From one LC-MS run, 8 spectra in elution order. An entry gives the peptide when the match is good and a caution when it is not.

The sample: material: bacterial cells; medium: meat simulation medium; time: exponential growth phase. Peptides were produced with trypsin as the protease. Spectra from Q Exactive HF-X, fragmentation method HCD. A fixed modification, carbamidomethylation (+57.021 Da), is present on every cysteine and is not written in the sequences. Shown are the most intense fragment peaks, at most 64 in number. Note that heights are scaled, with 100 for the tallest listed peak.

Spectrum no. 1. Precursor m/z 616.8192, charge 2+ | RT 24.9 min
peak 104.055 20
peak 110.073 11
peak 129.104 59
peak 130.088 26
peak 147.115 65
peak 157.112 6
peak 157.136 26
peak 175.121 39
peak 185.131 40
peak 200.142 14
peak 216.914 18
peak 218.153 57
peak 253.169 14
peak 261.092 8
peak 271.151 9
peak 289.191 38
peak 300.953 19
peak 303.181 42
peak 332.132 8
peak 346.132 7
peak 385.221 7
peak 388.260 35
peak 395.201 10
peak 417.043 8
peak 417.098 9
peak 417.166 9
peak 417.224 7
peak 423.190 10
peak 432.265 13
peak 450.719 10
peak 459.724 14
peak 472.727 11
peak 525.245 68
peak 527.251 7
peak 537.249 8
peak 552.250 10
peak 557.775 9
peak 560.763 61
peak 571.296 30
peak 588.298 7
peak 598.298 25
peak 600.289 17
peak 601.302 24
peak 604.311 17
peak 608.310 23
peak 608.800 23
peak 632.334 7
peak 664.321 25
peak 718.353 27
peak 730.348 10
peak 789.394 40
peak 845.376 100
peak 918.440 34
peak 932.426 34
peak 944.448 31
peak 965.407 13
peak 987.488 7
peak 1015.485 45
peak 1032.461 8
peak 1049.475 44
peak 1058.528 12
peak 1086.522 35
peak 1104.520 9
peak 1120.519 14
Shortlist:
1. REVTDEDVAAK (99%)
Chemical formula: C50H85N15O21 | Calculated mass: 1231.6044 Da | Intensity explained: 42% | Cleavages seen: 7 of 10 | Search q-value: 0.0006 | From protein: Trigger factor (tig, A0AAW9JRS1) | Residues: 131-141 | Precursor neutral mass: 1231.624 Da
Assignments:
* 147.115 = y1
* 218.153 = y2
* 289.191 = y3
* 388.260 = y4
* 632.334 = y6
* 385.221 = b3
* 601.302 = b5
* 730.348 = b6
* 845.376 = b7
* 423.190 = b7++
* 944.448 = b8
* 472.727 = b8++
* 1015.485 = b9
* 1086.522 = b10
* 129.104 = y1-H2O
* 130.088 = y1-NH3
* 200.142 = y2-H2O
* 987.488 = a9
* 1058.528 = a10
* 608.310 = p-NH3++
* 346.132 = internal-TDE

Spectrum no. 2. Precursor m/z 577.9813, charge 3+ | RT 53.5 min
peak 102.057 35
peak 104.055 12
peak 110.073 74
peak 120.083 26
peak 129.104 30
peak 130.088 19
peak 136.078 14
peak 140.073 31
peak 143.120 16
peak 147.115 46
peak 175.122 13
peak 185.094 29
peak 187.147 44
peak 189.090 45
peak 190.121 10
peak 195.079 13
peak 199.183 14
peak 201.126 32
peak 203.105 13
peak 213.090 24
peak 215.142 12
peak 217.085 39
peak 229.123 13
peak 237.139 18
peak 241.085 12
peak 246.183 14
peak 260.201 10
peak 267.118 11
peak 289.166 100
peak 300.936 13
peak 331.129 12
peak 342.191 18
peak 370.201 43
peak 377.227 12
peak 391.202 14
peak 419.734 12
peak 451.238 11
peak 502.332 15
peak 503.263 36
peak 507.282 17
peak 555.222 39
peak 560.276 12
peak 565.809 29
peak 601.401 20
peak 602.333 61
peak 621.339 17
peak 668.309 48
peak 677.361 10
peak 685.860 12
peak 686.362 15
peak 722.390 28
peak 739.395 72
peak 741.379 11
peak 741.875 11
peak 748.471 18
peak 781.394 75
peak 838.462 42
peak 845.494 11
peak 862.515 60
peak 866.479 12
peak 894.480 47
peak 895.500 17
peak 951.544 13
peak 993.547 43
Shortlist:
1. RN(-17.03)DADLLIVHVVDNR (70%)
Precursor neutral mass: 1730.922 Da
Assignments:
* 175.122 = y1
* 289.166 = y2
* 503.263 = y4
* 602.333 = y5
* 739.395 = y6
* 370.201 = y6++
* 838.462 = y7
* 419.734 = y7++
* 951.544 = y8
* 555.222 = b5
* 668.309 = b6
* 781.394 = b7
* 391.202 = b7++
* 894.480 = b8
* 993.547 = b9
* 565.809 = b10++
* 722.390 = b13++
* 866.479 = a8
* 201.126 = internal-DL-CO
* 229.123 = internal-DL
* 237.139 = internal-VH
* 451.238 = internal-HVVD
* 110.073 = H immonium

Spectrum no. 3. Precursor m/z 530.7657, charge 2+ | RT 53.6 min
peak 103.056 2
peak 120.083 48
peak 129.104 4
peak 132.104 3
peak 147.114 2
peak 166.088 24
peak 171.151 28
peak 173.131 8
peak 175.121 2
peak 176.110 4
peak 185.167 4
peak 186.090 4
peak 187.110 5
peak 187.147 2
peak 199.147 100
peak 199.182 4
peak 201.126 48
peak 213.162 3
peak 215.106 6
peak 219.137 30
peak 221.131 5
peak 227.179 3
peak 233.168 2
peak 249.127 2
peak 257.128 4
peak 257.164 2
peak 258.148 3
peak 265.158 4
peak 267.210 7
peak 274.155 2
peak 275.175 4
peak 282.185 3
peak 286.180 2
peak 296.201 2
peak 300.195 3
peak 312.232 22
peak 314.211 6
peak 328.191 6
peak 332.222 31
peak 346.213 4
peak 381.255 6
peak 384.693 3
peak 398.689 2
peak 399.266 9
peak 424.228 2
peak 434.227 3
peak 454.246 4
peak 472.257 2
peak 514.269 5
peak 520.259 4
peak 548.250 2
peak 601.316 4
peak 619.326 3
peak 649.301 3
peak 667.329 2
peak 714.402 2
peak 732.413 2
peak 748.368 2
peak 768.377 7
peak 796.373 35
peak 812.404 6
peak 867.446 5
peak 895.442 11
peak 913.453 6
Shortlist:
1. FTDRFEVF (98%)
Chemical formula: C51H69N11O14 | Calculated mass: 1059.5025 Da | Intensity explained: 28% | Cleavages seen: 6 of 7 | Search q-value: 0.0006 | From protein: Lysine--tRNA ligase (lysS, A0AAW9K339) | Residues: 405-412 | Precursor neutral mass: 1059.517 Da
Assignments:
* 166.088 = y1
* 265.158 = y2
* 812.404 = y6
* 913.453 = y7
* 249.127 = b2
* 520.259 = b4
* 667.329 = b5
* 796.373 = b6
* 398.689 = b6++
* 895.442 = b7
* 221.131 = a2
* 768.377 = a6
* 867.446 = a7
* 548.250 = internal-DRFE
* 120.083 = F immonium

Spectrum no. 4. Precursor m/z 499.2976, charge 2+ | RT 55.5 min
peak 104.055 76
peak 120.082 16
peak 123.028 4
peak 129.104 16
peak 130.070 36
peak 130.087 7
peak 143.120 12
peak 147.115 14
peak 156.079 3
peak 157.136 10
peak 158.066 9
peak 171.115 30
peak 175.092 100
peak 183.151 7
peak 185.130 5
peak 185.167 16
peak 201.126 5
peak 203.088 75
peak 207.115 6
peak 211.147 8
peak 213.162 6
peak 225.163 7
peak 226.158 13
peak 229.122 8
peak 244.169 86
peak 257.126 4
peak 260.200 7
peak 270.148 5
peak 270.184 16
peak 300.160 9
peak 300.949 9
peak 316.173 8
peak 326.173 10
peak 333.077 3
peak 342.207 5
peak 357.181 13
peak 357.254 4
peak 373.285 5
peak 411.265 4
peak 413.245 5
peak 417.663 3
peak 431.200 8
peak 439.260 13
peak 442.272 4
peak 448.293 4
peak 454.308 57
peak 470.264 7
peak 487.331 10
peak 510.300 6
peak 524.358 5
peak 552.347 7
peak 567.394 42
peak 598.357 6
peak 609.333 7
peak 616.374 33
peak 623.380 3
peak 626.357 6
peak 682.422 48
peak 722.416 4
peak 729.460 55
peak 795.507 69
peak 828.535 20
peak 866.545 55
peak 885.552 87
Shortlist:
1. MALDLPLPK (99%)
Chemical formula: C46H80N10O12S | Calculated mass: 996.5678 Da | Intensity explained: 61% | Cleavages seen: 8 of 8 | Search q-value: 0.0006 | Precursor neutral mass: 996.581 Da
Assignments:
* 147.115 = y1
* 244.169 = y2
* 357.254 = y3
* 454.308 = y4
* 567.394 = y5
* 682.422 = y6
* 795.507 = y7
* 866.545 = y8
* 203.088 = b2
* 316.173 = b3
* 431.200 = b4
* 129.104 = y1-H2O
* 130.087 = y1-NH3
* 226.158 = y2-H2O
* 175.092 = a2
* 157.136 = internal-AL-CO
* 183.151 = internal-LP-CO
* 185.130 = internal-AL
* 201.126 = internal-LD-CO
* 211.147 = internal-LP
* 229.122 = internal-LD
* 300.160 = internal-ALD
* 326.173 = internal-DLP
* 342.207 = internal-LDL
* 413.245 = internal-ALDL
* 439.260 = internal-LDLP
* 104.055 = M immonium

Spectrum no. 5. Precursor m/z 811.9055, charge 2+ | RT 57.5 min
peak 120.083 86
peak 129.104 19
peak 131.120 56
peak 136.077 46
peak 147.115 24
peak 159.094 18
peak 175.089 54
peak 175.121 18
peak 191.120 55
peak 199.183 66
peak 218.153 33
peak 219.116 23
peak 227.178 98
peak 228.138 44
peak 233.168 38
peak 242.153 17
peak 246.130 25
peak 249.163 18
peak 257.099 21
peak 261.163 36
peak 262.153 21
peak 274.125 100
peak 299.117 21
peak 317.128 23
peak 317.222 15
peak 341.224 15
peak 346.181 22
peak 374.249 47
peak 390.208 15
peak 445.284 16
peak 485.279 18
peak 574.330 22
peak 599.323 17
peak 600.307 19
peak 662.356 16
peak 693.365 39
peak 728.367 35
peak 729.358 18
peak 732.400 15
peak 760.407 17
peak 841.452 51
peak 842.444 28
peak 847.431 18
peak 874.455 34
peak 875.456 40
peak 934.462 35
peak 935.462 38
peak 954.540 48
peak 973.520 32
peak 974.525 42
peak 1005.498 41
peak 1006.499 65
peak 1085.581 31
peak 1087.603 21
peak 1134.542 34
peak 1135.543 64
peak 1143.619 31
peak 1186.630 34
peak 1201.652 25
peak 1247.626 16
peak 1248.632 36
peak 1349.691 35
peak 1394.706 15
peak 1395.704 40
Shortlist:
1. LCYTMLLENGLN(-17.03)AK (50%)
2. LCYTMLLEN(-17.03)GLNAK (15%)
The doubt is over which residue is modified.
Precursor neutral mass: 1621.796 Da
Assignments for the first candidate:
* 147.115 = y1
* 218.153 = y2
* 485.279 = y5
* 599.323 = y6
* 728.367 = y7
* 841.452 = y8
* 954.540 = y9
* 1085.581 = y10
* 1186.630 = y11
* 1349.691 = y12
* 274.125 = b2
* 129.104 = y1-H2O
* 246.130 = a2
* 346.181 = internal-TML
* 136.077 = Y immonium

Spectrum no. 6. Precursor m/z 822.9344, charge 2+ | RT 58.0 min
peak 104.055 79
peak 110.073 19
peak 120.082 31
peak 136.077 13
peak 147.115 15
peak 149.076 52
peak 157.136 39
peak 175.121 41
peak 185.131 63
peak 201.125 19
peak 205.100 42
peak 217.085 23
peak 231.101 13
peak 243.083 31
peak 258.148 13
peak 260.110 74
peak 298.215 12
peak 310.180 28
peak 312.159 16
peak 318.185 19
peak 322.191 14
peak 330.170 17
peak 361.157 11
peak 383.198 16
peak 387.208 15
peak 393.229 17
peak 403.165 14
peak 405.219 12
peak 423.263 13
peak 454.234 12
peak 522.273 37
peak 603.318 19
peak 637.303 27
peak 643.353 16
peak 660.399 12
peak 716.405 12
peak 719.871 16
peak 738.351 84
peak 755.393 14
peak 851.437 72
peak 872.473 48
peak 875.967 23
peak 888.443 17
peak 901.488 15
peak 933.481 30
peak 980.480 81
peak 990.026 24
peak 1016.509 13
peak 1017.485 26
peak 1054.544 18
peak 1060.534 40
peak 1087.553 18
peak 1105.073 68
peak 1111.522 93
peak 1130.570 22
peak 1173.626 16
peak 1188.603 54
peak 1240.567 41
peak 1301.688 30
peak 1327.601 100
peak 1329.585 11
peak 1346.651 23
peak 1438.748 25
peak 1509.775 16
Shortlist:
1. LALSELENMGYIYK picked at isotope +1 (99%)
Chemical formula: C75H118N16O23S | Calculated mass: 1642.8276 Da | Intensity explained: 19% | Cleavages seen: 9 of 13 | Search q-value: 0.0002 | From protein: GntR family transcriptional regulator (RAK27_07825, A0AAW9JSI4) | Residues: 51-64 | Precursor neutral mass: 1643.854 Da (M+1 peak)
Assignments:
* 147.115 = y1
* 310.180 = y2
* 423.263 = y3
* 643.353 = y5
* 888.443 = y7
* 1017.485 = y8
* 1130.570 = y9
* 1346.651 = y11
* 185.131 = b2
* 298.215 = b3
* 157.136 = a2
* 104.055 = M immonium
* 136.077 = Y immonium

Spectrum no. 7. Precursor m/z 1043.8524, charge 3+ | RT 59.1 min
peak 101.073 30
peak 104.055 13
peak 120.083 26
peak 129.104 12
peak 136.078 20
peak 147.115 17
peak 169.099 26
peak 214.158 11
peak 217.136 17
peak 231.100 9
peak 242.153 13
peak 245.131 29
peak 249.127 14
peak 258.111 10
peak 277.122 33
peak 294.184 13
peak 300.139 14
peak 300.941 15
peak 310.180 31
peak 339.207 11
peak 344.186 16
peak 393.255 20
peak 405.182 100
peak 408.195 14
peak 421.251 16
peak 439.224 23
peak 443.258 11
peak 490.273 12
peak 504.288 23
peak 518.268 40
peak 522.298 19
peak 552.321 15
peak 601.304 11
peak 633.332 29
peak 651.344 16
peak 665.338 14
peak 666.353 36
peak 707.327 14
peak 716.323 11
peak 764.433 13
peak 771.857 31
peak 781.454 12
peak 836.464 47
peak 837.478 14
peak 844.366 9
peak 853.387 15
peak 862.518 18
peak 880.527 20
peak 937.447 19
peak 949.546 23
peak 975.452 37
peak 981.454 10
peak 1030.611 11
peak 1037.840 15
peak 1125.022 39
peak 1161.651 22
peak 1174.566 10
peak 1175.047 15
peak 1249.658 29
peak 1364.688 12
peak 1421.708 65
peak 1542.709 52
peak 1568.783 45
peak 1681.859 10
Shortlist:
1. QPIVTEIVPAMPFYPAETYHQDYYQK picked at isotope +1 (90%)
Chemical formula: C147H210N32O42S | Calculated mass: 3127.5001 Da | Intensity explained: 40% | Cleavages seen: 9 of 25 | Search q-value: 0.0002 | From protein: Peptide methionine sulfoxide reductase MsrA (msrA, A0AAW9KD16) | Residues: 128-153 | Precursor neutral mass: 3128.535 Da (M+1 peak)
Assignments:
* 147.115 = y1
* 601.304 = y4
* 981.454 = y7
* 1542.709 = y12
* 771.857 = y12++
* 853.387 = y13++
* 975.452 = y15++
* 1125.022 = y18++
* 1174.566 = y19++
* 339.207 = b3
* 781.454 = b7
* 880.527 = b8
* 129.104 = y1-H2O
* 421.251 = b4-NH3
* 522.298 = b5-NH3
* 651.344 = b6-NH3
* 764.433 = b7-NH3
* 862.518 = b8-H2O
* 1030.611 = b10-H2O
* 1161.651 = b11-H2O
* 101.073 = a1
* 1037.840 = p-NH3+++
* 300.139 = internal-PAM
* 344.186 = internal-TEI
* 408.195 = internal-PFY
* 443.258 = internal-IVTE
* 707.327 = internal-PAMPFY
* 104.055 = M immonium
* 120.083 = F immonium
* 136.078 = Y immonium

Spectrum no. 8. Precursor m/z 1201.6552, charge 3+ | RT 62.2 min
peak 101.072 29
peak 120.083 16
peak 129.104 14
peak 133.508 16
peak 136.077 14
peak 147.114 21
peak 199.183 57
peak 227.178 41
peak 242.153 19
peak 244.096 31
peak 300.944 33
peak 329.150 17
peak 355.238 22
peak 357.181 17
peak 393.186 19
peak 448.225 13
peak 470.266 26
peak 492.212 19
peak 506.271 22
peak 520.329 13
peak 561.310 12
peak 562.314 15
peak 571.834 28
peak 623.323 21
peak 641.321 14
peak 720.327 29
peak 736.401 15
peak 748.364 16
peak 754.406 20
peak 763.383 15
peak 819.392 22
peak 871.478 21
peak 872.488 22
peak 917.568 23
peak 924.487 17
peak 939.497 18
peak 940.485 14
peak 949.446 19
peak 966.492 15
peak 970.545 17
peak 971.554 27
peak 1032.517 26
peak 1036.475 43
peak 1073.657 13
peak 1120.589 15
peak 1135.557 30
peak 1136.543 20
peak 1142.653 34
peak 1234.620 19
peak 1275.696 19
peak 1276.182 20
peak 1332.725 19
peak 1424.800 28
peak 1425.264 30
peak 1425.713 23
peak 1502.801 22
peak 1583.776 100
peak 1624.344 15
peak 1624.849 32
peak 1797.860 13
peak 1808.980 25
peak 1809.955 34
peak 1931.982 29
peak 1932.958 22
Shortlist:
1. ILQDQGVNAIVVLAHVPAVSTNQVVSGEAADIMDK picked at isotope +1 (60%)
2. ILQDQGVNAIVVLAHVPAVSTN(+0.98)QVVSGEAADIMDK (15%)
3. ILQDQGVN(+0.98)AIVVLAHVPAVSTNQVVSGEAADIMDK (10%)
The 1 Da shift has two readings: isotope or deamidation.
From protein: Bifunctional metallophosphatase/5'-nucleotidase (RAK27_13095, A0AAW9JWC3) | Residues: 317-351 | Precursor neutral mass: 3601.944 Da (M+1 peak)
Assignments for the first candidate:
* 147.114 = y1
* 393.186 = y3
* 506.271 = y4
* 763.383 = y7
* 949.446 = y9
* 1036.475 = y10
* 1135.557 = y11
* 1234.620 = y12
* 1931.982 = y19
* 966.492 = y19++
* 1275.696 = y25++
* 1502.801 = y30++
* 1624.344 = y32++
* 227.178 = b2
* 355.238 = b3
* 470.266 = b4
* 754.406 = b7
* 939.497 = b9
* 129.104 = y1-H2O
* 736.401 = b7-H2O
* 199.183 = a2
* 329.150 = internal-GEAA
* 357.181 = internal-LQD
* 101.072 = Q immonium
* 1624.849 = y32++ isotope